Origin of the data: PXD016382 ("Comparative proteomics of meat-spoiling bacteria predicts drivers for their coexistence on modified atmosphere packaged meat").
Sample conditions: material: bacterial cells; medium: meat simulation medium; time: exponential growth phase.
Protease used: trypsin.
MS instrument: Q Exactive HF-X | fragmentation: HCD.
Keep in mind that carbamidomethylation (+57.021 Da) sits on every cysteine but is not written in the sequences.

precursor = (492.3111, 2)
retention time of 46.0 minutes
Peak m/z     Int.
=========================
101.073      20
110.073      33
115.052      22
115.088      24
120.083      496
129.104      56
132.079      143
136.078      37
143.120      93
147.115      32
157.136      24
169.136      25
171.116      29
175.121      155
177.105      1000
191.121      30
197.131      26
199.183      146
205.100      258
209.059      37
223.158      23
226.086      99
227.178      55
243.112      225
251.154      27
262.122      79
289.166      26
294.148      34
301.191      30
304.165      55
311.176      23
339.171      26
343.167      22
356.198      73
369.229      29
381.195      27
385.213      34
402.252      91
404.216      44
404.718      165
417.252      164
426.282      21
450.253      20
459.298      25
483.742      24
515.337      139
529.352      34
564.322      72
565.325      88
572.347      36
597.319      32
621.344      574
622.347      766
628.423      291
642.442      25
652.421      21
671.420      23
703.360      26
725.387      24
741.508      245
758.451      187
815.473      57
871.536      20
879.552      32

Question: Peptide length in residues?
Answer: It has 8 residues.

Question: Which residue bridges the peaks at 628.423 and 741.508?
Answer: The separation is 113.085, consistent with leucine or isoleucine (L/I) at residue mass 113.084.

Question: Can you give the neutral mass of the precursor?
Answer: A neutral mass of 982.608 Da follows from (m/z − 1.00728) × 2.

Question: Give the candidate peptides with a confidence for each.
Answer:
1. NQILLLNR, confident

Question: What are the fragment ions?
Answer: 175.121 y1; 289.166 y2; 402.252 y3; 515.337 y4; 628.423 y5; 741.508 y6; 243.112 b2; 356.198 b3; 226.086 b2-NH3; 339.171 b3-NH3; 101.073 imm Q
Likely co-fragmented peptide: GLGDAILQAK, 2+, precursor 493.30. Ions: 147.115 y1; 171.116 b2; 343.167 b4; 459.298 y4; 758.451 y7; 815.473 y8